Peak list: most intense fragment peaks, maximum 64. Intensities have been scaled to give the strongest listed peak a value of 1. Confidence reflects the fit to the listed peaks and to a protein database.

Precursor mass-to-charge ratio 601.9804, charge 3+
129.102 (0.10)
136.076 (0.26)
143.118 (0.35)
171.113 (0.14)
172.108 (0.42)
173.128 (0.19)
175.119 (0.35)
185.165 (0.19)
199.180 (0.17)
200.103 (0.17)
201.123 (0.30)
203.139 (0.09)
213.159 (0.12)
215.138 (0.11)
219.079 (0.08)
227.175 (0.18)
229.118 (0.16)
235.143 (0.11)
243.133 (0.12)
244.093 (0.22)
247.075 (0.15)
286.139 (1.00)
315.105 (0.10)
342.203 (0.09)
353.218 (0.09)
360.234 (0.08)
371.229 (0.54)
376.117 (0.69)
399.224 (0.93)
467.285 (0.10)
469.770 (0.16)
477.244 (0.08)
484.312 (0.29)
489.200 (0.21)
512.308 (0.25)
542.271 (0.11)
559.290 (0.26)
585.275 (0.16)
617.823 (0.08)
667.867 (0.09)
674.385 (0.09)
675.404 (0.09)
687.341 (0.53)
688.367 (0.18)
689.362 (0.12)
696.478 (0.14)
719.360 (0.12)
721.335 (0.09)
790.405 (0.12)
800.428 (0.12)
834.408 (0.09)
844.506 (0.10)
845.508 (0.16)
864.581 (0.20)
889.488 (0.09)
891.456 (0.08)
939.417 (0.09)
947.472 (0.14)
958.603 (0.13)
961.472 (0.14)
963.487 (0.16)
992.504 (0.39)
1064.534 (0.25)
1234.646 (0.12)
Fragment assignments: 136.076 = imm. Y, 172.108 = a2, 175.119 = y1, 200.103 = b2, 360.234 = y3, 559.290 = y16³⁺, 617.823 = y11²⁺, 687.341 = y6, 800.428 = y7, 963.487 = y8, 1064.534 = y9, 1234.646 = y11
Best candidate: [Carbamidomethyl]-AAGAELGITYLPDDKGR (confidence 0.55); alternatively AAGAE[Carbamidomethyl]LGITYLPDDKGR (confidence 0.10)
These differ only in where the modification sits.

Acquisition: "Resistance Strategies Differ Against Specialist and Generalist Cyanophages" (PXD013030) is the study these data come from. Sample details: organism: Synechococcus; treatment: uninfected. The digestion used trypsin. Fragmentation was carried out by HCD, with Q Exactive as the instrument.